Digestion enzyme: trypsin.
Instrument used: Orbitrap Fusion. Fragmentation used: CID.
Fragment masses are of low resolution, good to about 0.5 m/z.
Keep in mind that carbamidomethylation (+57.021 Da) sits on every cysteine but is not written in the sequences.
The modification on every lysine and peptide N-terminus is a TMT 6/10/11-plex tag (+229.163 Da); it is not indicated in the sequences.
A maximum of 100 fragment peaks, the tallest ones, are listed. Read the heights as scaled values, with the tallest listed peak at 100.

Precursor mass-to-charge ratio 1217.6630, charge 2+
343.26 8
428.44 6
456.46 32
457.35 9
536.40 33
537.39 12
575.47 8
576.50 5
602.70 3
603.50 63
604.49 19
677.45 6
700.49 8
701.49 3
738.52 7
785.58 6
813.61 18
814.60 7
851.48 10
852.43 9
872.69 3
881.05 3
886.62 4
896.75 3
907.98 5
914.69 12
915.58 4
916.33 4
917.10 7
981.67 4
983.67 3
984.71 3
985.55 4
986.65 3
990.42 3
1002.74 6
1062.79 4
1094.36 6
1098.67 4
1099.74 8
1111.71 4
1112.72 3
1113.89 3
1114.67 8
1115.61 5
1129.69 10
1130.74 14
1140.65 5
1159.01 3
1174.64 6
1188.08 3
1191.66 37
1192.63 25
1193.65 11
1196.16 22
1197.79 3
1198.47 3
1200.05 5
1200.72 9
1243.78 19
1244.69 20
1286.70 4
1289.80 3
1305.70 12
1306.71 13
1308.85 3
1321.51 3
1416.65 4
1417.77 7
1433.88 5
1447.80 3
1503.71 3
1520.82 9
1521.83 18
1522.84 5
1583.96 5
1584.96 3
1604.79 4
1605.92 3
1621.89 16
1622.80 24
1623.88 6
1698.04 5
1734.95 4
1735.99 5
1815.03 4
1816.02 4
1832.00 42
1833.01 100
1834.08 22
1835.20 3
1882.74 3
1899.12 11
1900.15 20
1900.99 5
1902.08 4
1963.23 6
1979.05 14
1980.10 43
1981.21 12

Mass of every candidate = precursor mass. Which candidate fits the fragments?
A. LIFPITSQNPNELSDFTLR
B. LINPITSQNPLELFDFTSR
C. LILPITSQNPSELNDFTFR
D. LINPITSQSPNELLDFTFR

It is A, LIFPITSQNPNELSDFTLR.

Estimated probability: 99%
Fragment matches: [(536.40, "y4"), (738.52, "y6 +SD"), (851.48, "y7 +L"), (1191.66, "y10 +PNE"), (1305.70, "y11 +N"), (1433.88, "y12 +Q"), (1520.82, "y13 +S"), (1621.89, "y14 +T"), (1734.95, "y15 +I"), (1832.00, "y16 +P"), (1979.05, "y17 +F"), (343.26, "b1 +L"), (456.46, "b2 +I"), (603.50, "b3 +F"), (700.49, "b4 +P"), (813.61, "b5 +I"), (914.69, "b6 +T"), (1129.69, "b8 +SQ"), (1243.78, "b9 +N"), (1583.96, "b12 +PNE"), (1899.12, "b15 +LSD"), (1174.64, "y10-NH3"), (1503.71, "y13-NH3"), (1604.79, "y14-NH3"), (1815.03, "y16-NH3"), (896.75, "b6-H2O"), (983.67, "b7-H2O"), (984.71, "b7-NH3"), (1111.71, "b8-H2O"), (428.44, "a2"), (575.47, "a3"), (785.58, "a5"), (886.62, "a6"), (457.35, "b2 M+1"), (537.39, "y4 M+1"), (604.49, "b3 M+1"), (701.49, "b4 M+1"), (814.60, "b5 M+1"), (915.58, "b6 M+1"), (1192.63, "y10 M+1"), (1584.96, "b12 M+1"), (1605.92, "y14-NH3 M+1"), (1735.99, "y15 M+1"), (1816.02, "y16-NH3 M+1")]